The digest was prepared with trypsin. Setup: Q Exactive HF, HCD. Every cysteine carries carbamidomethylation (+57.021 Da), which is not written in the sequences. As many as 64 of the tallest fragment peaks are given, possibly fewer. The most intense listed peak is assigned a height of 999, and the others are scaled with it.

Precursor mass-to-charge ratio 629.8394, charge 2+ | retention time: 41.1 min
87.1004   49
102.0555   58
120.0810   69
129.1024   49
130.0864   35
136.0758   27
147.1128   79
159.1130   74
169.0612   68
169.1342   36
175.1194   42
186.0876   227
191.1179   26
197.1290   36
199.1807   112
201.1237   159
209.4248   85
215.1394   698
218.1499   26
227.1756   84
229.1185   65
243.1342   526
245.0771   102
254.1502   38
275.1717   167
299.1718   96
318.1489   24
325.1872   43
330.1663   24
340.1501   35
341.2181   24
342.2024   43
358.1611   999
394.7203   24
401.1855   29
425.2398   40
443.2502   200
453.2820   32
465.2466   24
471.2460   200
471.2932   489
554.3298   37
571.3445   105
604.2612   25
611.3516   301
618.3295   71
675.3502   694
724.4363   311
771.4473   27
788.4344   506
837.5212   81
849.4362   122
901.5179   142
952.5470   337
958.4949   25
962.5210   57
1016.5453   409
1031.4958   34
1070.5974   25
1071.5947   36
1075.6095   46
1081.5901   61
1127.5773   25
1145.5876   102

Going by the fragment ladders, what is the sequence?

The 2+ precursor at m/z 629.8394 corresponds to a neutral mass of 1257.664 Da.

y ions read from the C-terminal end; the starting point is water plus a proton (19.018):
y1 147.1128: +128.0950 = K
y2 218.1499: +71.0371 = A
y3 275.1717: +57.0218 = G
y5 471.2932: +196.1215 = a gap that may be P + V (this step gives no order)
y6 618.3295: +147.0363 = M(+15.99)
y7 675.3502: +57.0207 = G
y8 788.4344: +113.0842 = L/I
y9 901.5179: +113.0835 = L/I
y10 1016.5453: +115.0274 = D
y11 1145.5876: +129.0423 = E
What is left from the last y ion to MH+: 113.08 = L/I

The b ladder begins at 1.007 (a proton) and is read from the N-terminus:
b2 243.1342: +242.1269 = a gap that may be E + L/I, or K + N (this step gives no order)
b3 358.1611: +115.0269 = D
b4 471.2460: +113.0849 = L/I

Combined: LEDLLGM(ox)[196.1215 Da]GAK. These steps give only the mass of each gap. L is written for L/I.

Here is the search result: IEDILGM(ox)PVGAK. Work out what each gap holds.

196.1215 = PV (calculated 196.121)
The whole peptide comes to 1257.664 Da, against 1257.664 measured.

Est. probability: 99%
Annotated peaks: 147.1128 = y1 | 218.1499 = y2 | 275.1717 = y3 | 471.2932 = y5 | 618.3295 = y6 | 675.3502 = y7 | 788.4344 = y8 | 394.7203 = y8(2+) | 901.5179 = y9 | 1016.5453 = y10 | 1145.5876 = y11 | 243.1342 = b2 | 358.1611 = b3 | 471.2460 = b4 | 129.1024 = y1-H2O | 130.0864 = y1-NH3 | 201.1237 = y2-NH3 | 554.3298 = y6-CH4SO | 611.3516 = y7-CH4SO | 724.4363 = y8-CH4SO | 837.5212 = y9-CH4SO | 952.5470 = y10-CH4SO | 1081.5901 = y11-CH4SO | 1127.5773 = y11-H2O | 340.1501 = b3-H2O | 215.1394 = a2 | 330.1663 = a3 | 443.2502 = a4 | 169.1342 = PV-CO internal | 197.1290 = PV internal | 199.1807 = IL-CO internal | 227.1756 = IL internal | 229.1185 = DI internal | 245.0771 = ED internal | 254.1502 = PVG internal | 318.1489 = LGM(ox) internal | 325.1872 = PVGA internal | 342.2024 = DIL internal | 401.1855 = GM(ox)PV internal | 102.0555 = E immonium